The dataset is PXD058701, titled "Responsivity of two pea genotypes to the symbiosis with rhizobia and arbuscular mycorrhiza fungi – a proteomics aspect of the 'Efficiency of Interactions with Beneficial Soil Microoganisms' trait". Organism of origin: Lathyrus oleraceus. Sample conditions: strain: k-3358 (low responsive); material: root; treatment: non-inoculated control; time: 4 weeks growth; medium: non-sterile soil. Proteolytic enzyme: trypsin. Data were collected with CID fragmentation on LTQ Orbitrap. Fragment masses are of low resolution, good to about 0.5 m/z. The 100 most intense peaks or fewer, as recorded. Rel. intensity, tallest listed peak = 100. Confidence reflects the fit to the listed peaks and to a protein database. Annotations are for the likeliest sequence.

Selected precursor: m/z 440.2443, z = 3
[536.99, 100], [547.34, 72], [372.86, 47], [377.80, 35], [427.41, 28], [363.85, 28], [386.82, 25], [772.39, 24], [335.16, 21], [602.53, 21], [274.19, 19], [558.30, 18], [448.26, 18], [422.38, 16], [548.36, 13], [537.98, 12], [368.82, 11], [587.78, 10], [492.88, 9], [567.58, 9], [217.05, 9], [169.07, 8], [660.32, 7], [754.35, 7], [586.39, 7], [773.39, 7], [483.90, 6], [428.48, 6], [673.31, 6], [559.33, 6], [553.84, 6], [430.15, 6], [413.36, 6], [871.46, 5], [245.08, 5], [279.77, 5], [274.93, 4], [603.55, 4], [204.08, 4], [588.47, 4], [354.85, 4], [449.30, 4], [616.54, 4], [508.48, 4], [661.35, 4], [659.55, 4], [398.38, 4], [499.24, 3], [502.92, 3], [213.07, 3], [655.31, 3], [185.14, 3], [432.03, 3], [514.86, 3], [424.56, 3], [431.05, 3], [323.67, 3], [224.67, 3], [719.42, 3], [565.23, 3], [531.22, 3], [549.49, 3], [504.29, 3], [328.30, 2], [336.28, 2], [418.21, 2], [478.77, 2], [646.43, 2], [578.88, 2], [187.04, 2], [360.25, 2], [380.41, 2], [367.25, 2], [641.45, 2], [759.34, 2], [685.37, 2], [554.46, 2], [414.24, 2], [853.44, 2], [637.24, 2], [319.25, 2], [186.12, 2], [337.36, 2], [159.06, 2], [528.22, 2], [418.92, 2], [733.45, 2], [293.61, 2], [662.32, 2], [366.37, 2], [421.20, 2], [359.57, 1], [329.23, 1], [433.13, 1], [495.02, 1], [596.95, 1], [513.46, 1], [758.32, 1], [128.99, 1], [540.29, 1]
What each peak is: y5 at 547.34; b8-H2O 2+ at 377.80; b9-H2O 2+ at 427.41; b8 2+ at 386.82; b8 at 772.39; y3 at 335.16; y5 2+ at 274.19; b11 2+ at 558.30; y4 at 448.26; y5 iso1 at 548.36; y11 2+ at 587.78; b10 2+ at 492.88; b8-H2O at 754.35; b6 at 586.39; b8 iso1 at 773.39; b7 at 673.31; b9 at 871.46; y2 at 204.08; y4 iso1 at 449.30; y12 2+ at 616.54; b7-H2O at 655.31; y6 2+ at 323.67; y6 at 646.43; y7 at 733.45
Assignment: SGLRGDSVVLMGK - 99%
Monoisotopic mass: 1317.7075 Da
Precursor error: +2.7 ppm
Intensity explained: 44%
Order not fixed by the main ion series: L3-D6, G12-K13